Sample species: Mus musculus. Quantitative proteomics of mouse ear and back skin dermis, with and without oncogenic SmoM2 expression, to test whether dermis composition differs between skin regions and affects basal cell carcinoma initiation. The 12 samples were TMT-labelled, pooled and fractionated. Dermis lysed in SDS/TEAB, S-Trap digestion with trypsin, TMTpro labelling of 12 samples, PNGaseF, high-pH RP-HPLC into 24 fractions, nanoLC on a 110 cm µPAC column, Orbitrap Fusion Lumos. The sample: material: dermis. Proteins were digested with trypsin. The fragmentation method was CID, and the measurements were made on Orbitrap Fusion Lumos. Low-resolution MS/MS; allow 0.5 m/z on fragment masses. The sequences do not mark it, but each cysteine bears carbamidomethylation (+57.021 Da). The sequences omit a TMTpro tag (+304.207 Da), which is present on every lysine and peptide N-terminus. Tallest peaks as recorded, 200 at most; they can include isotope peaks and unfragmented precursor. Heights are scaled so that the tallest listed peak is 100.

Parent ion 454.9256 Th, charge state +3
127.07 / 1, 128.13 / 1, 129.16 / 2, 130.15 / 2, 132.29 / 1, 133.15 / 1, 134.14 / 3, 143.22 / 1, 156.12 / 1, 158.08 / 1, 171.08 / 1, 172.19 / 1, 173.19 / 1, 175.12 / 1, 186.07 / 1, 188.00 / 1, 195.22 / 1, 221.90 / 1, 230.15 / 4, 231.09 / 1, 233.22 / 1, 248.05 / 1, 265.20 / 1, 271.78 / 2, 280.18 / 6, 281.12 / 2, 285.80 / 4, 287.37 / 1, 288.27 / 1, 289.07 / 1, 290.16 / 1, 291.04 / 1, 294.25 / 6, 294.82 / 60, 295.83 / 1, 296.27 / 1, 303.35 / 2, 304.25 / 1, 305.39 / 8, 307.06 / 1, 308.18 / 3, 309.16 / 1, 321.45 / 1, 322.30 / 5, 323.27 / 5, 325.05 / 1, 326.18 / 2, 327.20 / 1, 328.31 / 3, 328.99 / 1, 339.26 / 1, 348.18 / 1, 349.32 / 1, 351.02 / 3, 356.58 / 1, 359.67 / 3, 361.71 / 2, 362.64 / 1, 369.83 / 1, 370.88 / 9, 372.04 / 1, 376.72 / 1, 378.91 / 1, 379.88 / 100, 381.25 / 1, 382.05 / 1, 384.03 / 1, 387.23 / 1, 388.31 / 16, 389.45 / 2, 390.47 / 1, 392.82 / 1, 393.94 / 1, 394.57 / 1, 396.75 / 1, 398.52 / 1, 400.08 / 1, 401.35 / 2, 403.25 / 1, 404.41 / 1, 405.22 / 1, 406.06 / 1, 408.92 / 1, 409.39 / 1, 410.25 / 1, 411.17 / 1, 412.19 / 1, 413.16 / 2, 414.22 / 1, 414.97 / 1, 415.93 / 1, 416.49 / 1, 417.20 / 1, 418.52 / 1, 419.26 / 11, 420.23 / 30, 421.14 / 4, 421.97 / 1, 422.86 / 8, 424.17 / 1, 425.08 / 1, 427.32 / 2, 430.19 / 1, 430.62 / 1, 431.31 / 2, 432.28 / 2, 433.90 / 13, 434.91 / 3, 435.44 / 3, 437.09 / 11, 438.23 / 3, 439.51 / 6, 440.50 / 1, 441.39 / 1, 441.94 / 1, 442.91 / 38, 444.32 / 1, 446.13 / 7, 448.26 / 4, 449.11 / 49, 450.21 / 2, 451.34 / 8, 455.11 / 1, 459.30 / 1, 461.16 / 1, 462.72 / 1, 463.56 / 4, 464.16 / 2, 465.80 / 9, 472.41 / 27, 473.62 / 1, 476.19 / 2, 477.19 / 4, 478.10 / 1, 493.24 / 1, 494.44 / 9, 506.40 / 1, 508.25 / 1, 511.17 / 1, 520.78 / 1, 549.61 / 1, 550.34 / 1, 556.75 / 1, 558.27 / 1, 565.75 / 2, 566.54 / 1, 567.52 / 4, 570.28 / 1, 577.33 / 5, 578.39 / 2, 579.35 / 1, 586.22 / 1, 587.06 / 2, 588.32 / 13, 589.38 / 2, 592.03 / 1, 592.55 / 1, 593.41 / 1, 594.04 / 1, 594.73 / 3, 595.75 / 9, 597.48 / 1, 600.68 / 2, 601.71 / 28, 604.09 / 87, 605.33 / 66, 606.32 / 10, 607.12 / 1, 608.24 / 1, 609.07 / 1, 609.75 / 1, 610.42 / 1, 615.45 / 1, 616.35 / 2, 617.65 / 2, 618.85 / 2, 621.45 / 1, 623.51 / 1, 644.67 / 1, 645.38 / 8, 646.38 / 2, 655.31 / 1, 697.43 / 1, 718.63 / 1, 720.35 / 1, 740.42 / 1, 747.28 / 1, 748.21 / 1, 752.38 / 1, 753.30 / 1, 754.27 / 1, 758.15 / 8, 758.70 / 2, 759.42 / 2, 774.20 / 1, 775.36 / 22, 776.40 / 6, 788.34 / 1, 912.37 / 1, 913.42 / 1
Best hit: DGQP(+15.99)GHK (prob. 90%)
Mods: oxidation on P4
Error: +0.1 ppm
Intensity explained: 41%
Source protein: Collagen alpha-2(I) chain (Col1a2, Q01149)
Residues: 945-951
Observed mass: 1361.755 Da
Order not shown by the fragments: none
Peak assignments: 294.82 -> y2++, 323.27 -> y3++, 359.67 -> b4++, 379.88 -> y4++, 388.31 -> b5++, 420.23 -> b1, 421.14 -> b1 isotope, 449.11 -> precursor-H2O+++, 451.34 -> y1, 472.41 -> y6++, 477.19 -> b2, 478.10 -> b2 isotope, 577.33 -> a3, 588.32 -> y2, 589.38 -> y2 isotope, 645.38 -> y3, 646.38 -> y3 isotope, 775.36 -> b5, 776.40 -> b5 isotope